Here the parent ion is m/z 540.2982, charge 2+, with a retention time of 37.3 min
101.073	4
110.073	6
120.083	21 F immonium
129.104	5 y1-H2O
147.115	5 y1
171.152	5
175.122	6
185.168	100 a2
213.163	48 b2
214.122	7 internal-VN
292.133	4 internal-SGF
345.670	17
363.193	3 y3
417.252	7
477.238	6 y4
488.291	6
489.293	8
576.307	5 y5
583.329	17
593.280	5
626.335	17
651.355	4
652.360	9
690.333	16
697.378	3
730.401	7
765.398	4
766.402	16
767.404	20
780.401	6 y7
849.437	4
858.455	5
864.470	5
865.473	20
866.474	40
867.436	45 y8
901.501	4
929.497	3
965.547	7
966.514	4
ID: LVSGFVNSEK
Match probability: 0.99
Precursor error: +14.8 ppm
Matched intensity: 49%
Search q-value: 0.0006
Source protein: Fructose-1,6-bisphosphatase class 3 (fbp, A0A2X0R7D9)
Order taken from the database: L1-V2, G4-F5, S8-E9
Another precursor seems to contribute: TRPVEFQAPGVM[+15.9949]DR (3+), giving y1 175.122, b5 583.329, y5 593.280, y6 690.333, b6 730.401, b7 858.455, b8 929.497

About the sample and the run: Sample conditions: material: bacterial cells; medium: meat simulation medium; time: exponential growth phase. Protein cleavage by trypsin. Acquired on Q Exactive HF-X with HCD.